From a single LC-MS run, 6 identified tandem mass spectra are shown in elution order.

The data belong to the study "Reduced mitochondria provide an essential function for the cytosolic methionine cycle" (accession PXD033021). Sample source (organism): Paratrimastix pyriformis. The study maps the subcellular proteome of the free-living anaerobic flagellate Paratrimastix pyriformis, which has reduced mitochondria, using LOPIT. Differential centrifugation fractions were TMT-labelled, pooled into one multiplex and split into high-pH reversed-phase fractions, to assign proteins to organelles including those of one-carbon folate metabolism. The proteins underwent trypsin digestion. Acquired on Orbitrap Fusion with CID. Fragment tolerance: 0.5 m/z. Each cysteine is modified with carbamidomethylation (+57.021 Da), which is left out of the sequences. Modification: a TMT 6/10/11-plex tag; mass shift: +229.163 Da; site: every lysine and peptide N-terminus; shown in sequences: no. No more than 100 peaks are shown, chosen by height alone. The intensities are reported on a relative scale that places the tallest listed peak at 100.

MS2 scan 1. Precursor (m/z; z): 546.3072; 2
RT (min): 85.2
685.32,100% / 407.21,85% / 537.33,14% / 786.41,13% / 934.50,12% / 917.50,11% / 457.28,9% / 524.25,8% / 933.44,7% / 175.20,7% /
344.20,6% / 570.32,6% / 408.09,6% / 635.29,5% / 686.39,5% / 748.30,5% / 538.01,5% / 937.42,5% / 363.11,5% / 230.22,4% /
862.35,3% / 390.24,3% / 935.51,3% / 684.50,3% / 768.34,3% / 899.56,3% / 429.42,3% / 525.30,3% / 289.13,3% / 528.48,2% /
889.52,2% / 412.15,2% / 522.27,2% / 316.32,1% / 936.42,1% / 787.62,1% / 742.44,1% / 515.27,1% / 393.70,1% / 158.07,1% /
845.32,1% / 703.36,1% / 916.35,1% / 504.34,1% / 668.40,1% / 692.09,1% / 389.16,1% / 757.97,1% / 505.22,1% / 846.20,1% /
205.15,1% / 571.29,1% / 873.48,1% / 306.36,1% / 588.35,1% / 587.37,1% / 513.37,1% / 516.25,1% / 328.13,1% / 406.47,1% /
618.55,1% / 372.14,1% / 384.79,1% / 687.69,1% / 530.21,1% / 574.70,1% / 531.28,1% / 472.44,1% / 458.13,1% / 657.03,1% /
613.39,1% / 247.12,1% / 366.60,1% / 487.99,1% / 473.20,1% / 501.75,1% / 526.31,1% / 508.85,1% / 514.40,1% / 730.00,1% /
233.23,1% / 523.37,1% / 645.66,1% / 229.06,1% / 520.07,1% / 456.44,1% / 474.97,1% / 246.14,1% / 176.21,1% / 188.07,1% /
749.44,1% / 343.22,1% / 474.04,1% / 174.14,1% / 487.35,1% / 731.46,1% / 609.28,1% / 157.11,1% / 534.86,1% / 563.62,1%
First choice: NILDTMR
ID confidence: firm
Elemental formula: C43[13C]4H83N12[15N]O14S | Error: -0.8 ppm | Share of listed intensity explained: 72% | Residues the ladder does not order: none
Fragment assignments:
175.20,y1
407.21,y3
635.29,y5
748.30,y6
344.20,b1
457.28,b2
570.32,b3
685.32,b4
786.41,b5
917.50,b6
289.13,y2-NH3
390.24,y3-NH3
768.34,b5-H2O
899.56,b6-H2O
429.42,a2
889.52,a6
537.33,precursor-H2O^2
408.09,y3 13C
458.13,b2 13C
571.29,b3 13C
686.39,b4 13C
749.44,y6 13C

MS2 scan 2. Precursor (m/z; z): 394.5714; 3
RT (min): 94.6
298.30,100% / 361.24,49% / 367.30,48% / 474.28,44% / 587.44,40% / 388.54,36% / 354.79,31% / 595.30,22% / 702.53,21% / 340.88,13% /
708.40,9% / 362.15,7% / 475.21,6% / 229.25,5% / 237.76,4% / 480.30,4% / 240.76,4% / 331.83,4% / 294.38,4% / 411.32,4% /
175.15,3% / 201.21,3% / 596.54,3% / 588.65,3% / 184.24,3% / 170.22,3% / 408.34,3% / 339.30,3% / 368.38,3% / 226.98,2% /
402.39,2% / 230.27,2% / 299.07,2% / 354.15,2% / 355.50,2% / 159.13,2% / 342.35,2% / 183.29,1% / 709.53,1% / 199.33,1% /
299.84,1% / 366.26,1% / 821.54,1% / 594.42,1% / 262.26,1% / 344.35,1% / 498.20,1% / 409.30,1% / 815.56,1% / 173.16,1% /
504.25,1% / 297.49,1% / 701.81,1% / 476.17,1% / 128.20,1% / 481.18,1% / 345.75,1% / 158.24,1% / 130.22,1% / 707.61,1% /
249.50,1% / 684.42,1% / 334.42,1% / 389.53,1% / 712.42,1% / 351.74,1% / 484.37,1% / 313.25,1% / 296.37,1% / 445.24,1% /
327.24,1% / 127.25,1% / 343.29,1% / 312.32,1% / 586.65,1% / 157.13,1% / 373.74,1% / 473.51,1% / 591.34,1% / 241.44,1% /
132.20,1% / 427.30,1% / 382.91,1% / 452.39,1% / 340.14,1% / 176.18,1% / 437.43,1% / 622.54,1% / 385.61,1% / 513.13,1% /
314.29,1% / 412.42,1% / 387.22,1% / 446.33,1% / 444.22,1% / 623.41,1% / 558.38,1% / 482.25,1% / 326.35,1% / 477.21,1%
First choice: HLDLLWR
ID confidence: firm
Elemental formula: C53[13C]4H89N14[15N]O12 | Error: +0.3 ppm | Share of listed intensity explained: 84% | Residues the ladder does not order: none
Fragment assignments:
175.15,y1
361.24,y2
474.28,y3
237.76,y3^2
587.44,y4
294.38,y4^2
702.53,y5
408.34,y6^2
367.30,b1
184.24,b1^2
480.30,b2
240.76,b2^2
595.30,b3
298.30,b3^2
708.40,b4
354.79,b4^2
411.32,b5^2
402.39,b5-H2O^2
339.30,a1
388.54,precursor-H2O^3
362.15,y2 13C
368.38,b1 13C
475.21,y3 13C
481.18,b2 13C
709.53,b4 13C

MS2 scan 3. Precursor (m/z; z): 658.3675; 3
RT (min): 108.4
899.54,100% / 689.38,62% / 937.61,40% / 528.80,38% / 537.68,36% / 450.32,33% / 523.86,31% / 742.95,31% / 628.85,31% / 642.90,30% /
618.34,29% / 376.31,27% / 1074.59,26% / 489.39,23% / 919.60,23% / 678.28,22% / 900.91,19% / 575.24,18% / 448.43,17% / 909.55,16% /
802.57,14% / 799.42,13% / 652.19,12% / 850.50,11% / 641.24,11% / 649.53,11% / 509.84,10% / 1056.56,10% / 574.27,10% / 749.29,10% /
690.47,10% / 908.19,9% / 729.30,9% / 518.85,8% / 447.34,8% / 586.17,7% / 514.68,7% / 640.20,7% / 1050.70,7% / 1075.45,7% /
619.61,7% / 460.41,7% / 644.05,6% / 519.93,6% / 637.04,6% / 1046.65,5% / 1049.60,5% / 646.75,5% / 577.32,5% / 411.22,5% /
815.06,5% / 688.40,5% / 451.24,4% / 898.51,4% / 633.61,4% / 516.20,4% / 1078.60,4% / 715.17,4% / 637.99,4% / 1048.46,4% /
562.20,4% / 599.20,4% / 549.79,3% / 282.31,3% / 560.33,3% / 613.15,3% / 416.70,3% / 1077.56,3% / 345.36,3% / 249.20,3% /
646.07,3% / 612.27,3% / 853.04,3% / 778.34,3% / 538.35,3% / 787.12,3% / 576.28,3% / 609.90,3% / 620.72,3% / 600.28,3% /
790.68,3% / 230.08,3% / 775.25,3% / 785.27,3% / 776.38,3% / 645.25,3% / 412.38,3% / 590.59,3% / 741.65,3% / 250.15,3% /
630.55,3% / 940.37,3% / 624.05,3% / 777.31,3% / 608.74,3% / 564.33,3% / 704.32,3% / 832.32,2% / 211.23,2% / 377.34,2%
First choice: DFWATSHPIAELK
ID confidence: firm
Elemental formula: C87[13C]8H143N19[15N]2O24 | Error: -0.9 ppm | Share of listed intensity explained: 56% | Residues the ladder does not order: D1-W3
Fragment assignments:
376.31,y1
489.39,y2
618.34,y3
689.38,y4
802.57,y5
899.54,y6
450.32,y6^2
678.28,b3
749.29,b4
850.50,b5
937.61,b6
1074.59,b7
537.68,b7^2
642.90,b9^2
742.95,b11^2
799.42,b12^2
509.84,y7-H2O^2
1056.56,b7-H2O
528.80,b7-H2O^2
377.34,y1 13C
690.47,y4 13C
1075.45,b7 13C

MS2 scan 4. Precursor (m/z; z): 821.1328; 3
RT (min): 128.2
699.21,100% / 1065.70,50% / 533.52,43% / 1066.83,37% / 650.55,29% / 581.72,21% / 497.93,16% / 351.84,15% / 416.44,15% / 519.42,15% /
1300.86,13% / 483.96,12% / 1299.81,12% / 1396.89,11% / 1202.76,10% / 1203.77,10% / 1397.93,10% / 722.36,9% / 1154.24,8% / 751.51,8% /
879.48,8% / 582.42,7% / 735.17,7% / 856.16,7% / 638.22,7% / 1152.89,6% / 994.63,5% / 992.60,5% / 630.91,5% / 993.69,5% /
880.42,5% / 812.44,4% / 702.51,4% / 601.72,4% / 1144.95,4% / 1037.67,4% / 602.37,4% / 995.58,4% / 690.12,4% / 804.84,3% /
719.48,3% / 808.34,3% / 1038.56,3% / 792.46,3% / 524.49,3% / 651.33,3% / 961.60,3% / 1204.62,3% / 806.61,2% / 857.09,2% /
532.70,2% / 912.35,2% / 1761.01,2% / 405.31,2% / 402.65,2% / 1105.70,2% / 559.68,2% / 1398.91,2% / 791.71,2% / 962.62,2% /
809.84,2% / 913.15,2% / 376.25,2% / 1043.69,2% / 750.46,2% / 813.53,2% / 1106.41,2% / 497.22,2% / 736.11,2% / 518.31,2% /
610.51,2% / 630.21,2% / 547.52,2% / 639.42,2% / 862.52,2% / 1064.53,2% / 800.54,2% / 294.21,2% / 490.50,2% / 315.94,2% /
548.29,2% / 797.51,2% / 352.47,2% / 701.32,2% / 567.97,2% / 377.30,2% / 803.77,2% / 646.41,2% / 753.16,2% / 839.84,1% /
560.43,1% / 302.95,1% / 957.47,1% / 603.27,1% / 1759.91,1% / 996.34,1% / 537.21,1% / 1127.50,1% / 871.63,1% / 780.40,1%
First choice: KDEYAPPPLLQLTTNFR
ID confidence: firm
Elemental formula: C108[13C]8H183N25[15N]2O31 | Error: -0.7 ppm | Share of listed intensity explained: 66% | Residues the ladder does not order: K1-D2, L12-R17
Fragment assignments:
751.51,y6
879.48,y7
992.60,y8
1105.70,y9
1202.76,y10
1299.81,y11
650.55,y11^2
1396.89,y12
699.21,y12^2
702.51,b2
351.84,b2^2
416.44,b3^2
994.63,b4
497.93,b4^2
1065.70,b5
533.52,b5^2
581.72,b6^2
856.16,b11^2
519.42,y4-H2O
690.12,y12-H2O^2
1037.67,a5
880.42,y7 13C
995.58,b4 13C
1066.83,b5 13C
1397.93,y12 13C

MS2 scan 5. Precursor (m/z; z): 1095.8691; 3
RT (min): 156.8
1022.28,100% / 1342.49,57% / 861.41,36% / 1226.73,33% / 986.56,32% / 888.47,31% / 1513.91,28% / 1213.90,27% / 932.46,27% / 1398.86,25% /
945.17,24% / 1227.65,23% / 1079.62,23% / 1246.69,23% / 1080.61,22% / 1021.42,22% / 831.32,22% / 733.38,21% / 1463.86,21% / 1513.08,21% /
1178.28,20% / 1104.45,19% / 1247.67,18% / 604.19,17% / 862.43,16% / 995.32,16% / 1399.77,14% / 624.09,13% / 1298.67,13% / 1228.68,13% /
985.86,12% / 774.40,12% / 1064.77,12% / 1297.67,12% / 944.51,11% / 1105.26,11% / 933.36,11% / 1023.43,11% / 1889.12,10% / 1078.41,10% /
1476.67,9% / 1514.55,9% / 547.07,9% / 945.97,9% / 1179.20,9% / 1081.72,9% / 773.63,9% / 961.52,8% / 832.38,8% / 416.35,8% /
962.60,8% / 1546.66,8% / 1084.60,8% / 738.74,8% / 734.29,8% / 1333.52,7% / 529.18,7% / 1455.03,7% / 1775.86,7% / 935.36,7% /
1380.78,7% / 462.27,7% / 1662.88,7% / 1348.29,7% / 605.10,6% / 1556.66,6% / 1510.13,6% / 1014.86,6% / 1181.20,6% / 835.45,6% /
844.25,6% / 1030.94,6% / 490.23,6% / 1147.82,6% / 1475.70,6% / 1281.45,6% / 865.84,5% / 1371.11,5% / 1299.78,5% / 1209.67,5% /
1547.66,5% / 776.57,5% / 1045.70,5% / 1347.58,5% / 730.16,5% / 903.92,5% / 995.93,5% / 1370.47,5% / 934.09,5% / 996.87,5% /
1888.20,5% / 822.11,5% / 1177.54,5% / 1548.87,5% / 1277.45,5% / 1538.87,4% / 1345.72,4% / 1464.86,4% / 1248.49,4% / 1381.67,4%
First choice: TMGGEAGQEGVTQADLLTAFFAQEGGEVSR
ID confidence: firm
Elemental formula: C137[13C]4H222N37[15N]O50S | Error: +1.0 ppm | Share of listed intensity explained: 37% | Residues the ladder does not order: T1-M2, G3-A6, G7-Q8, E9-V11, L16-T18, E27-V28, S29-R30
Fragment assignments:
490.23,y4
604.19,y6
733.38,y7
861.41,y8
932.46,y9
1079.62,y10
1226.73,y11
1297.67,y12
462.27,b2
776.57,b6
961.52,b8
1246.69,b11
624.09,b11^2
1347.58,b12
1475.70,b13
1546.66,b14
831.32,b15^2
995.32,b18^2
1104.45,b20^2
1277.45,b23^2
1370.47,b25^2
1513.08,b28^2
1209.67,y11-NH3
1380.78,y13-H2O
944.51,b17^2 or b8-NH3
1398.86,y13 or b26^2
605.10,y6 13C
734.29,y7 13C
862.43,y8 13C
933.36,y9 13C
1227.65,y11 13C
1247.67,b11 13C
1547.66,b14 13C

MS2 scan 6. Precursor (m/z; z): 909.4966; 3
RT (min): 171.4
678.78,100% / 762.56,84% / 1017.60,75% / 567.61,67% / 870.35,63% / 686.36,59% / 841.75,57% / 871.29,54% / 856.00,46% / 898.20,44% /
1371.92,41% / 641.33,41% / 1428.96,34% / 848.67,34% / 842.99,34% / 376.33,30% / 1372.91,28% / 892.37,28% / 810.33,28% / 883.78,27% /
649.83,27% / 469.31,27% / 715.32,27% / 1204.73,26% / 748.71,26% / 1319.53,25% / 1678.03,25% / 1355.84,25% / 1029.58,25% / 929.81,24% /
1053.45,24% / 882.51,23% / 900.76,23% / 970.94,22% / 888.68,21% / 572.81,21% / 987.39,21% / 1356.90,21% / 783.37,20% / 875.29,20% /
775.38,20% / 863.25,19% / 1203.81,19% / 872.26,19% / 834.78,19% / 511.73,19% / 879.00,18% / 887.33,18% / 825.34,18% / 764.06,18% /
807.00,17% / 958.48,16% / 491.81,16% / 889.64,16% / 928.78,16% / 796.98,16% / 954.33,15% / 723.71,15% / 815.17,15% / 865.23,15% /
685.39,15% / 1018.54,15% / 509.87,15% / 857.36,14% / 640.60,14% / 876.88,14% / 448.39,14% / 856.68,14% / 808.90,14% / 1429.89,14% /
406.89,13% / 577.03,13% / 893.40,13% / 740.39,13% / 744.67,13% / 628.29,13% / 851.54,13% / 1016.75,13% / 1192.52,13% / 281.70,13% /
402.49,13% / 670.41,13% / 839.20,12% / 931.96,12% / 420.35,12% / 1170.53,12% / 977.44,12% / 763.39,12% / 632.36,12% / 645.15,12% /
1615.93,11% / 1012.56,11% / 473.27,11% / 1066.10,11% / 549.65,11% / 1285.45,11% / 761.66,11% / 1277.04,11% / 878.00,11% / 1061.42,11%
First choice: AVVHDADITFGPAWFPALMVLAR
ID confidence: firm
Elemental formula: C126[13C]4H197N30[15N]O31S | Error: +2.3 ppm | Share of listed intensity explained: 30% | Residues the ladder does not order: A1-D5, A6-D7, T9-F10, P12-A13, A17-A22
Fragment assignments:
870.35,y8
1017.60,y9
1203.81,y10
1371.92,y12
686.36,y12^2
1428.96,y13
715.32,y13^2
839.20,y15^2
376.33,b5^2
469.31,b7^2
1355.84,b11
678.78,b11^2
762.56,b13^2
977.44,b16^2
1277.04,b22^2
1018.54,y9 13C
1356.90,b11 13C
1372.91,y12 13C
1429.89,y13 13C